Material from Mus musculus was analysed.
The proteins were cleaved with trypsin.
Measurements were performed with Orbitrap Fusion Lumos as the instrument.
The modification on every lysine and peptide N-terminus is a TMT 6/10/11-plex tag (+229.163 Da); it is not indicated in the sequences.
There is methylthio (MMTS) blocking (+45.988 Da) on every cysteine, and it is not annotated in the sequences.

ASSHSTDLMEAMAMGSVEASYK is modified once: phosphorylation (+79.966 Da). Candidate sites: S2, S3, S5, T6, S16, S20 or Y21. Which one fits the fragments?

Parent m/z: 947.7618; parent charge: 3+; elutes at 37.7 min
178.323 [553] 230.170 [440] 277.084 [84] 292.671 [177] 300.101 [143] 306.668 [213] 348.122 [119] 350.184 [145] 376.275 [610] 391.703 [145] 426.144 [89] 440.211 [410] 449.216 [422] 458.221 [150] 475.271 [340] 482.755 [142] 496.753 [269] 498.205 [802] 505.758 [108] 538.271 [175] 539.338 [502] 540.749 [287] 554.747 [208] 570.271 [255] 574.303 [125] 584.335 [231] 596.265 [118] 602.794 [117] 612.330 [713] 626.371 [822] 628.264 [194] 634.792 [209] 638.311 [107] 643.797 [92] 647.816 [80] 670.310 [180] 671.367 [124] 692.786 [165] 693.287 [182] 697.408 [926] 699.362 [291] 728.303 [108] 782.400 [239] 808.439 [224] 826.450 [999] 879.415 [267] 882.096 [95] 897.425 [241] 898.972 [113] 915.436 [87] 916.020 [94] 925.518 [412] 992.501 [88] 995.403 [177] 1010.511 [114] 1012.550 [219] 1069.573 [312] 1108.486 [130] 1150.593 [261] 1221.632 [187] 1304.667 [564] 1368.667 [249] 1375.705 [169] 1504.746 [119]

The site of modification is T6; the peptide is ASSHST(ph)DLMEAMAMGSVEASYK. ion(s): b5^2+ at 350.184 and b5 at 699.362 | fits: T6 | does not fit: S5. With the modification on T6 there is a fit to b3 at 475.271, b4 at 612.330 and b5 at 699.362; with it on S3 there is not. A fit to b3 at 475.271, b4 at 612.330 and b5 at 699.362 is obtained with T6 and not with S2.

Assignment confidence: good
Ions assigned: y5 826.45 | y4 697.41 | y3 626.37 | b7^2+ 498.21 | b4 612.33 | y1 376.28 | y2 539.34 | intact tag 230.17 | b7-H3PO4^2+ 449.22 | y6 925.52 | b3 475.27 | y8 1069.57 | b5 699.36 | b7-H3PO4 897.43 | b6-H3PO4 782.40 | a4 584.34 | y5-H2O 808.44 | y7 1012.55 | b4^2+ 306.67 | b8^2+ 554.75 | b7 995.40 | b5^2+ 350.18 | b6-H3PO4^2+ 391.70 | b8 1108.49 | a5 671.37 | b8-H3PO4 1010.51 | b8-H3PO4^2+ 505.76 | y15-NH3^2+ 915.44